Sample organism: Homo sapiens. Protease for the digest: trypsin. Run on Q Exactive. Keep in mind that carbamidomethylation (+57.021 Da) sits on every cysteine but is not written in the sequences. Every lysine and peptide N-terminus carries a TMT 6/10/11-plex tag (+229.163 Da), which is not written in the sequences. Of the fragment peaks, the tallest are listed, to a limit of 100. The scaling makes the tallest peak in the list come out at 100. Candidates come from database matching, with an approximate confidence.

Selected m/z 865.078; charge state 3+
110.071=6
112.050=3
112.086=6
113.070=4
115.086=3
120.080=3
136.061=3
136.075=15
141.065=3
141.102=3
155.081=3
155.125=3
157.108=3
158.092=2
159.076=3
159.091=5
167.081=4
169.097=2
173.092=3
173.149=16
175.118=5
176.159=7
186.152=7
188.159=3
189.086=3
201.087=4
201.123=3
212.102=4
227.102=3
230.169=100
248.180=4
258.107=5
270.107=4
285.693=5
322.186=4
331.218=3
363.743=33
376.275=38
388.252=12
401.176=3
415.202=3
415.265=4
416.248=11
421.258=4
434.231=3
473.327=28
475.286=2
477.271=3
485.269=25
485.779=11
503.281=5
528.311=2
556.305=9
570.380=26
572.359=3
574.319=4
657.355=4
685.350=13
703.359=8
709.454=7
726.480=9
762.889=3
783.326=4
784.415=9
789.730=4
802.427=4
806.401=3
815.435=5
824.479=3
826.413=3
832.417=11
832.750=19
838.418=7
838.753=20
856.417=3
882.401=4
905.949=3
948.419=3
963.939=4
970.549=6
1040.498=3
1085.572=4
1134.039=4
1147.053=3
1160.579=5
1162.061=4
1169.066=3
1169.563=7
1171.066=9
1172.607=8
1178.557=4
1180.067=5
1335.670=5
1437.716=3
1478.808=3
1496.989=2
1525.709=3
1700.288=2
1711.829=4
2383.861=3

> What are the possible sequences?
- WS(ph)AEVTSSTYSDEDRPPK - confident, 98%

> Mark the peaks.
y1 = 376.275 | y2 = 473.327 | y3 = 570.380 | y3^2 = 285.693 | y4 = 726.480 | y4^2 = 363.743 | y5^2 = 421.258 | y6 = 970.549 | y6^2 = 485.779 | y7 = 1085.572 | y8 = 1172.607 | y9 = 1335.670 | y13 = 1711.829 | y13^2 = 856.417 | y14^2 = 905.949 | b1 = 416.248 | b4 = 783.326 | b5 = 882.401 | y4-NH3 = 709.454 | y5-NH3 = 824.479 | y17-H3PO4^2 = 1040.498 | b2-H3PO4 = 485.269 | b3-H3PO4 = 556.305 | b4-H3PO4 = 685.350 | b5-H3PO4 = 784.415 | b9-H3PO4 = 1160.579 | b12-H3PO4 = 1525.709 | a1 = 388.252 | precursor-H3PO4^3 = 832.417 | AE-CO internal = 173.092 | TS internal = 189.086 | AE internal = 201.087 | VT internal = 201.123 | EDR internal = 401.176 | imm(R-NH3) = 112.086 | imm(Y) = 136.075 | imm(W) = 159.091 | whole tag = 230.169 | precursor-H3PO4^3+i = 832.750